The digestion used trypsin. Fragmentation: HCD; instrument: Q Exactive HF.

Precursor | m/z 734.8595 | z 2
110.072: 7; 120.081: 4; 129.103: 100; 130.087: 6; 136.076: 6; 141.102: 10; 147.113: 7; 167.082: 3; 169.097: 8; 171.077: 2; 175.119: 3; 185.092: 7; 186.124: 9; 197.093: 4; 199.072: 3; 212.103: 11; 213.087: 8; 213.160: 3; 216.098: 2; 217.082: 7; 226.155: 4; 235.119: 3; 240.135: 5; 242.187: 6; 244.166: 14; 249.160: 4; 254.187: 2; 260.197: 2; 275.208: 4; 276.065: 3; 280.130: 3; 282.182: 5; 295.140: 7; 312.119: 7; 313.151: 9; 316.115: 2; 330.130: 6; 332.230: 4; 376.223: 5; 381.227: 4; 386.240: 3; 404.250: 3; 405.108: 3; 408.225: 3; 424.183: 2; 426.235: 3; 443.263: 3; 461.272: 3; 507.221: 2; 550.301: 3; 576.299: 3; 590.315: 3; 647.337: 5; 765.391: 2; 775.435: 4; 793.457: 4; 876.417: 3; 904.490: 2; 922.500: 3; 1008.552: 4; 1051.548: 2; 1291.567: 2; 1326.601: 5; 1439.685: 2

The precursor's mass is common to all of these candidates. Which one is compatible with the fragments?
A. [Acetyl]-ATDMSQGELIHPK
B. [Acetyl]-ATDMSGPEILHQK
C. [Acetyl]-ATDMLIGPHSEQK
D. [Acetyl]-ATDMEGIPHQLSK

It is A, [Acetyl]-ATDMSQGELIHPK. Counting the matched b and y ions gives 6 for A, 3 for B, 3 for C and 3 for D.

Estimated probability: 0.99
Marked peaks: 147.113 y1; 244.166 y2; 381.227 y3; 793.457 y7; 1008.552 y9; 330.130 b3; 129.103 y1-H2O; 130.087 y1-NH3; 226.155 y2-H2O; 904.490 y8-NH3; 197.093 b2-H2O; 312.119 b3-H2O; 110.072 imm(H)